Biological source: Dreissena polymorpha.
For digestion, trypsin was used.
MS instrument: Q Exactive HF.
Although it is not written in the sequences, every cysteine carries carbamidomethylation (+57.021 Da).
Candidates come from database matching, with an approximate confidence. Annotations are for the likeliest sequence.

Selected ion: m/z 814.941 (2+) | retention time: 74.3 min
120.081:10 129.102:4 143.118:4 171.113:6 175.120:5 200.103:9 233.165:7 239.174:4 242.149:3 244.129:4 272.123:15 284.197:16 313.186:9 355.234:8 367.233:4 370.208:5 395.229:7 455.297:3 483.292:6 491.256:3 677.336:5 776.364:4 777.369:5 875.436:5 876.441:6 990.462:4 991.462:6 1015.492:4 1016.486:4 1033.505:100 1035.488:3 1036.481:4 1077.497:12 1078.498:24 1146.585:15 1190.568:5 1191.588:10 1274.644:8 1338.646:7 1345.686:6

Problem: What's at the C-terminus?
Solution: The residue is arginine (R).

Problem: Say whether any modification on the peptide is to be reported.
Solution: No, nothing to report.

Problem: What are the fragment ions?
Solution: 143.118 a_2, 171.113 b_2, 175.120 y_1, 200.103 int(AQ), 242.149 int(QL), 284.197 b_3, 313.186 int(IAQ), 355.234 b_4, 455.297 a_5, 483.292 b_5, 491.256 y_5, 677.336 y_6, 1015.492 y_10-H2O, 1016.486 y_10-NH3, 1033.505 y_10, 1146.585 y_11, 1274.644 y_12, 1345.686 y_13

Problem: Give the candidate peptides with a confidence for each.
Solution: {"GIIAQLPTSAWGTGTR": "99%"}

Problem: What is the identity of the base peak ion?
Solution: m/z 1033.505 is labelled y_10, which refers to the last 10 residues (PTSAWGTGTR), charge 1+.

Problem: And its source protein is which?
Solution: Uncharacterized protein (DPMN_140398, A0A9D4GAD2), residues 183 to 198.

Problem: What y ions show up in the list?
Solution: y1, y5, y6, y10, y11, y12 and y13.

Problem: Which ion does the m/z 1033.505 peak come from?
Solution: The annotation at m/z 1033.505 is y_10, which stands for the last 10 residues (PTSAWGTGTR), charge 1+.